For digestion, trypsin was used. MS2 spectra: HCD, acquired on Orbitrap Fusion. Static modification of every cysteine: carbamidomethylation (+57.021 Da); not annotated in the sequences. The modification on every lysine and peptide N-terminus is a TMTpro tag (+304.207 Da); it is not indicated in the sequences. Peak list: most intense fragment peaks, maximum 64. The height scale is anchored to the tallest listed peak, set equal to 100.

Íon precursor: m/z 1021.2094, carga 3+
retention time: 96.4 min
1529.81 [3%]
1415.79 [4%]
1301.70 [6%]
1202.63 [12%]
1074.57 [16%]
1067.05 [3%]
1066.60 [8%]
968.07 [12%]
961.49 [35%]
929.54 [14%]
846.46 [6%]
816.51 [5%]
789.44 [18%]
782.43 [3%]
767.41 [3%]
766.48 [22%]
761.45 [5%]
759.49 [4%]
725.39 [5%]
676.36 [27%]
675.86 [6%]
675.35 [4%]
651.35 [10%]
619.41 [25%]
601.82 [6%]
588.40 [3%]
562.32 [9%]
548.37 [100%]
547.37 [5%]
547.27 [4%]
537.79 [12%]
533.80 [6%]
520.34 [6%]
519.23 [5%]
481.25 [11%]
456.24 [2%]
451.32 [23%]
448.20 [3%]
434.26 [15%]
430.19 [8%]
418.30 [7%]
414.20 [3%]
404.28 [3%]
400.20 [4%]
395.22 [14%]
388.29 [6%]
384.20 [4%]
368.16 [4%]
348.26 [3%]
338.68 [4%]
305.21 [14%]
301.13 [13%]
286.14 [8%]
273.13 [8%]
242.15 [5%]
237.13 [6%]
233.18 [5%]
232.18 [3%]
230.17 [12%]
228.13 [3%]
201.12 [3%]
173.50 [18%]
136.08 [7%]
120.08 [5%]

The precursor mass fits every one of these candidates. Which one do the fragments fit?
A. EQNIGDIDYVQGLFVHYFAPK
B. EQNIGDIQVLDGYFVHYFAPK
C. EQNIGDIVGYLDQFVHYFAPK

The peptide is EQNIGDIQVLDGYFVHYFAPK (B). Matched fragment ions of the b and y series: 15 for A, 18 for B and 15 for C.

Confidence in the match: 99%
Annotated peaks: y1+ at 451.32, y2+ at 548.37, y3+ at 619.41, y4+ at 766.48, y5+ at 929.54, y6+ at 1066.60, y6++ at 533.80, b1+ at 434.26, b2+ at 562.32, b3+ at 676.36, b4+ at 789.44, b5+ at 846.46, b6+ at 961.49, b7+ at 1074.57, b8+ at 1202.63, b9+ at 1301.70, b11+ at 1529.81, b16++ at 1067.05, a4+ at 761.45, int NI at 228.13, int VH at 237.13, int IQ at 242.15, int HY-CO at 273.13, int IGD at 286.14, int HY at 301.13, int GYF at 368.16, int FVH at 384.20, int VHY at 400.20, int GDIQ at 414.20, int HYF at 448.20, int DIQV at 456.24, int HYFA at 519.23, int YFVH at 547.27, imm. F at 120.08, imm. Y at 136.08, tag ion at 305.21